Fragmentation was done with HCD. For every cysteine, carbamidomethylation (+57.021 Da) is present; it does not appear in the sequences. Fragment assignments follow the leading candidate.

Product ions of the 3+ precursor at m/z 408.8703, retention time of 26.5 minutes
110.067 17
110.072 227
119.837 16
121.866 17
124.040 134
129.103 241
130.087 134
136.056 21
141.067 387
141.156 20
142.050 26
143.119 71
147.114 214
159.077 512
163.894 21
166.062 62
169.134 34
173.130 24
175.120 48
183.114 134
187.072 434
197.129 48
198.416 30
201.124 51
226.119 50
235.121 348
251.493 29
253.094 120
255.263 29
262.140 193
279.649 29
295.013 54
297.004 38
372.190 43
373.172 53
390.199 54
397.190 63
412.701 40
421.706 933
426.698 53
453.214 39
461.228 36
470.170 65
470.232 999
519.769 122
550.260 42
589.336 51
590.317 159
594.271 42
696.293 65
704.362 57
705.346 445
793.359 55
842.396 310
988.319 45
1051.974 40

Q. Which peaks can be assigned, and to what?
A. 110.072 [immonium H], 129.103 [y1-H2O], 130.087 [y1-NH3], 147.114 [y1], 159.077 [a2], 169.134 [int(VP-CO)], 173.130 [int(SL-CO)], 183.114 [int(SL-H2O)], 187.072 [b2], 197.129 [int(VP)], 201.124 [int(SL)], 235.121 [int(PH)], 253.094 [int(HD)], 262.140 [y2], 372.190 [y3-H2O], 373.172 [y3-NH3], 390.199 [y3], 412.701 [y7-H2O^2+], 421.706 [y7^2+], 453.214 [int(HDSL)], 461.228 [y8-H2O^2+], 470.232 [y8^2+], 519.769 [y9^2+], 590.317 [y5], 705.346 [y6]

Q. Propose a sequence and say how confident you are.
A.
1. GEVPHDSLQDK, 0.99

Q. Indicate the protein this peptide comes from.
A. Engulfment and cell motility protein 1 (ELMO1, Q92556), residues 597 to 607.

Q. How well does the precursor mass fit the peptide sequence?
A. Since the calculated m/z is 408.8667, the error works out to +8.8 ppm.

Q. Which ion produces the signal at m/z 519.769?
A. That's y9^2+ at m/z 519.769, in other words the last 9 residues (VPHDSLQDK), charge 2+.

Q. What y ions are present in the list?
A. y1, y2, y3, y5, y6, y7, y8 and y9.